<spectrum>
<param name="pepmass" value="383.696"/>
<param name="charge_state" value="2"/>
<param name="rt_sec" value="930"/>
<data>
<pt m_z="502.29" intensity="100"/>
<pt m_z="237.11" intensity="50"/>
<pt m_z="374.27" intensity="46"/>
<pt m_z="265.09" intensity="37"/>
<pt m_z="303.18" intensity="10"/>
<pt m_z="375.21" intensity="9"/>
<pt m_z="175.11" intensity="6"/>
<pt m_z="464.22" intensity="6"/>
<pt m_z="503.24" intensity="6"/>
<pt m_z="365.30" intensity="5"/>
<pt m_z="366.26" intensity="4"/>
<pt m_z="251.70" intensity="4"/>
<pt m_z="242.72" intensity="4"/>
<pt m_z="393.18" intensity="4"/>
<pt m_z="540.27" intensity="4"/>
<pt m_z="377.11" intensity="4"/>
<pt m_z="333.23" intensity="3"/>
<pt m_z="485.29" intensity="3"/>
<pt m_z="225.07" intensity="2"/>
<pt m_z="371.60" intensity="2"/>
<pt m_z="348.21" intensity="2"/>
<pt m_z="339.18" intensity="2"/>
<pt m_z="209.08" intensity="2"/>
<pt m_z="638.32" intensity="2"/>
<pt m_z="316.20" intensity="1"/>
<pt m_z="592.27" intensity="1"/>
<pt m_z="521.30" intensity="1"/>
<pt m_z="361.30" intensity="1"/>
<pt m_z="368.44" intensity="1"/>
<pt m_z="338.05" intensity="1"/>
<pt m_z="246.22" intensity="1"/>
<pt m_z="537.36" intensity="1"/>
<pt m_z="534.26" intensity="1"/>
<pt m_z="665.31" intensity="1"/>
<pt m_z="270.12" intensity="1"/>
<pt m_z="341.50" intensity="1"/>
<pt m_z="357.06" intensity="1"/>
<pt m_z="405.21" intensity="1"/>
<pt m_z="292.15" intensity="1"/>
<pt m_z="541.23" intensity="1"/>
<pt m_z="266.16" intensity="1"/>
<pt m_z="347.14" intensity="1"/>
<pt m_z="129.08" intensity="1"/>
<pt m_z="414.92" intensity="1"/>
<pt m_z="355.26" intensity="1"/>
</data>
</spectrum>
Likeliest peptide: TYQAGAR (high, 99%)
Mods: none; Formula: C32H51N11O11; Calculated monoisotopic mass: 765.3770 Da; Share of listed intensity explained: 80%; Bonds covered: 5 of 6; Species: Mycobacterium tuberculosis
Fragment annotation: 502.29 y5; 237.11 a2; 374.27 y4; 265.09 b2; 303.18 y3; 175.11 y1; 464.22 b4; 365.30 a3; 251.70 y5++; 393.18 b3; 333.23 y6++; 485.29 y5-NH3

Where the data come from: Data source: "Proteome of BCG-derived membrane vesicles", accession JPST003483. The sample was obtained from Mycobacterium tuberculosis variant bovis BCG. Sample details: strain: BCG; material: membrane vesicles; extract: SDS-PAGE in-gel tryptic digest. The enzyme used for digestion was trypsin. The measurements were made on LTQ Orbitrap Velos Pro. Fragments were measured at unit resolution, so match them within 0.5 m/z.